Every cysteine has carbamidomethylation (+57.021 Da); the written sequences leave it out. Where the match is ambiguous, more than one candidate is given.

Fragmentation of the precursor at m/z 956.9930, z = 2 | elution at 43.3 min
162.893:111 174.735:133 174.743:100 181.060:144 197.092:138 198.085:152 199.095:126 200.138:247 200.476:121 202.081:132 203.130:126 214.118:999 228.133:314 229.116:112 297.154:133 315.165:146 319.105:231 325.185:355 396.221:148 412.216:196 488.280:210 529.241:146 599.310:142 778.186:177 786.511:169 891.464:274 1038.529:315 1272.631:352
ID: VNINSLSFFFQQNNLK
Reliability: 90%
Elemental formula: C88H133N23O25
Precursor mass error: -6.7 ppm
Backbone bonds with an ion: 5 of 15
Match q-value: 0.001
Protein match: AsmA family protein (Fjoh_1548, A5FJN3)
Residues: 231-246
Species: Flavobacterium johnsoniae
Residues the ladder does not order: V1-N2, I3-L6, S7-F8, F10-Q12, N13-K16
Explained peaks: 488.280 [y4], 891.464 [y7], 1038.529 [y8], 1272.631 [y10], 214.118 [b2], 599.310 [y5-NH3], 197.092 [b2-NH3], 200.138 [NI-CO internal], 202.081 [NS internal], 228.133 [NI internal], 297.154 [INS-H2O internal], 315.165 [INS internal], 529.241 [SFFF internal]

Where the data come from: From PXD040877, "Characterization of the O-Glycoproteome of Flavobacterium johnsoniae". The sample analysed here came from Flavobacterium johnsoniae UW101. Sample conditions: strain: UW101; material: soluble fraction; extract: SDS-PAGE gel bands, trypsin digest. Digestion enzyme: trypsin. Mass spectrometer: Orbitrap Fusion Lumos.